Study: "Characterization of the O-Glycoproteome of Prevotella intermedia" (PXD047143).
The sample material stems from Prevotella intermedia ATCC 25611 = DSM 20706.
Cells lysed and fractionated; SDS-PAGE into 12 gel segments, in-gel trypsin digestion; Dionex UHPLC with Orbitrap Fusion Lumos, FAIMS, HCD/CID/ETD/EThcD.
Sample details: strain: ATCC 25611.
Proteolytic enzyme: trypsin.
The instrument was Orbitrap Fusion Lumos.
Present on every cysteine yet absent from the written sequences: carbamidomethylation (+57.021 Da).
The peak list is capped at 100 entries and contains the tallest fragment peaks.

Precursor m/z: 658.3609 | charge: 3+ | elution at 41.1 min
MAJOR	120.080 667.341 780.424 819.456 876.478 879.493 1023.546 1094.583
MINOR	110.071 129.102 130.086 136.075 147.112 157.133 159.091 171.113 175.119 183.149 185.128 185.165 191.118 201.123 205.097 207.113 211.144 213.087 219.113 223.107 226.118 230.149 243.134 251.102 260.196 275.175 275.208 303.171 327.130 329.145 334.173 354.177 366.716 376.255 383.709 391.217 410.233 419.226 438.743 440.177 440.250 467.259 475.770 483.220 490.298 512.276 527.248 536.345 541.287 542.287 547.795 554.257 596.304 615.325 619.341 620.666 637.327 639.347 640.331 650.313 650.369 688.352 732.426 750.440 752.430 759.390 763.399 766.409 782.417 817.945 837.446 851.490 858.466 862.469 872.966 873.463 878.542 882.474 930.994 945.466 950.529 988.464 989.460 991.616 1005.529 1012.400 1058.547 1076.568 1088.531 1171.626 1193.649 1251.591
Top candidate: LPQQEALVAFGSLENTKK
Estimated confidence: probable
Monoisotopic mass: 1972.0629 Da | Mass error: -1.0 ppm | Bonds covered: 17 of 17 | Observed mass: 1972.061 Da | Order taken from the database: none
Fragment matches: 876.478 [y_8], 780.424 [b_7], 120.080 [immonium F], 1023.546 [y_9], 667.341 [b_6], 1094.583 [y_10], 879.493 [b_8], 819.456 [y_7], 950.529 [b_9], 619.341 [y_5], 512.276 [y_9(2+)], 620.666 [y_17(3+)], 732.426 [y_6], 554.257 [internal-PQQEA], 147.112 [y_1], 483.220 [internal-PQQE], 129.102 [y_1-H2O], 547.795 [y_10(2+)], 354.177 [internal-PQQ], 191.118 [internal-AF-CO], 1193.649 [y_11], 490.298 [y_4], 438.743 [y_8(2+)], 226.118 [internal-PQ], 596.304 [b_5], 873.463 [y_16-NH3(2+)], 752.430 [a_7], 858.466 [y_8-H2O], 219.113 [internal-AF], 410.233 [y_7(2+)], 130.086 [y_1-NH3], 183.149 [a_2], 639.347 [a_6], 211.144 [b_2], 763.399 [b_7-NH3], 1005.529 [y_9-H2O], 872.966 [y_16-H2O(2+)], 366.716 [y_6(2+)], 275.208 [y_2], 817.945 [y_15(2+)], 650.313 [b_6-NH3], 205.097 [internal-FG], 1076.568 [y_10-H2O], 376.255 [y_3], 862.469 [b_8-NH3], 171.113 [internal-VA], 201.123 [internal-SL], 329.145 [internal-QEA], 467.259 [b_4], 230.149 [internal-TK], 243.134 [internal-LE]
Likely also present: LASYADVYVNDAFGTAHR/3 at m/z 657.32, with 175.119 [y_1], 185.128 [b_2], 541.287 [y_5], 688.352 [y_6], 759.390 [y_7], 988.464 [y_9]